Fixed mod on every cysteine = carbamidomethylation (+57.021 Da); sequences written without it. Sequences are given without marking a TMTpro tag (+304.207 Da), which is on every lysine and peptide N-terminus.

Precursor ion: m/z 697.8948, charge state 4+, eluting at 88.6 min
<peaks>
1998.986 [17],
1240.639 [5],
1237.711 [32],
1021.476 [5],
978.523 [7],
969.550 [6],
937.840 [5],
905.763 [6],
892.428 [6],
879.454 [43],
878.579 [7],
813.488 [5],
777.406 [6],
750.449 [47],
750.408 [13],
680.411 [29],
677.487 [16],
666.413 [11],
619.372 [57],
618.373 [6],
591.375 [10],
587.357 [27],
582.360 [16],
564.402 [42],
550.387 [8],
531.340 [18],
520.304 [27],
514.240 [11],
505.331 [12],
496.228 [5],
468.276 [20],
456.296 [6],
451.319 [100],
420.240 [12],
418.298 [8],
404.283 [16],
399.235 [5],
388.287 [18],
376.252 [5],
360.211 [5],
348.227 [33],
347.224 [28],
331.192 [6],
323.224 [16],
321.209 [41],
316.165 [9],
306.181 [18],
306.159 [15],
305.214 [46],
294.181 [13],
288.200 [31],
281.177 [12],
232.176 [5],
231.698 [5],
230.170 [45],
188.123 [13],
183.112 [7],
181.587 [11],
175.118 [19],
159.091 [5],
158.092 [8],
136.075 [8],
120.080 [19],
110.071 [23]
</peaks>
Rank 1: SQVMEVGGDKDDEIILK
Estimated probability: 99%
Modifications: only the fixed ones | Monoisotopic mass: 2787.5510 Da | Bond coverage: 9 of 16 | From protein: MKI67 FHA domain-interacting nucleolar phosphoprotein (Nifk, Q91VE6) | Location: 270-286 | Species: Mus musculus | Precursor neutral mass: 2787.550 Da | Stretches of unproven order: S1-Q2, G7-E13
Explained peaks: y_1 = 451.319 | y_2 = 564.402 | y_3 = 677.487 | b_2 = 520.304 | b_3 = 619.372 | b_4 = 750.408 | b_5 = 879.454 | b_6 = 978.523 | b_13 = 1998.986 | a_3 = 591.375 | whole tag = 305.214

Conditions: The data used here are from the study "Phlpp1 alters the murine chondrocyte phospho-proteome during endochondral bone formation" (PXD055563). The sample analysed here came from Mus musculus. Experimental condition: material: chondrocytes; extract: total protein (unenriched); fraction: 11. The protease here was trypsin. Instrument | Orbitrap Fusion Lumos.